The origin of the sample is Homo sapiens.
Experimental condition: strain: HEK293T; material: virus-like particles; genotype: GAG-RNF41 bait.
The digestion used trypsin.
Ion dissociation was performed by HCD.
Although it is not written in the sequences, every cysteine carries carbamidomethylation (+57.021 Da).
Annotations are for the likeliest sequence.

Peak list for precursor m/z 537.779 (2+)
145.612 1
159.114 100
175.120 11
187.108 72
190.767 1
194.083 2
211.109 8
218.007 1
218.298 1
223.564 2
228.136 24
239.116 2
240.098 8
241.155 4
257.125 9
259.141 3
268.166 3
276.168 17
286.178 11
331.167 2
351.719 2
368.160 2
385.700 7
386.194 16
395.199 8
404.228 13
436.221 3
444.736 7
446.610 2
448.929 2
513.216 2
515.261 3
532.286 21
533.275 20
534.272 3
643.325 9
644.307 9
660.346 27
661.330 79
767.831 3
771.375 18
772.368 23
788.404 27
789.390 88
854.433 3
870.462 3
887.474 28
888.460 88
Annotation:
y1: 175.120
y2: 276.168
y3: 404.228
y4: 532.286
y5: 661.330
y5++: 331.167
y6: 789.390
y6++: 395.199
y7: 888.460
y7++: 444.736
b2: 187.108
b3: 286.178
y2-NH3: 259.141
y4-NH3: 515.261
y5-H2O: 643.325
y5-NH3: 644.307
y6-H2O: 771.375
y6-NH3: 772.368
y6-H2O++: 386.194
y7-NH3++: 436.221
b3-H2O: 268.166
a2: 159.114
int. VQ: 228.136
int. QQ: 257.125
Candidate sequences: {"SVVQQ(deam)QQTR": 0.50, "SVVQQQ(deam)QTR": 0.45}
The doubt is over which residue is modified.
Source protein: E3 ubiquitin-protein ligase NRDP1 (RNF41, Q9H4P4)
Measured neutral mass: 1073.543 Da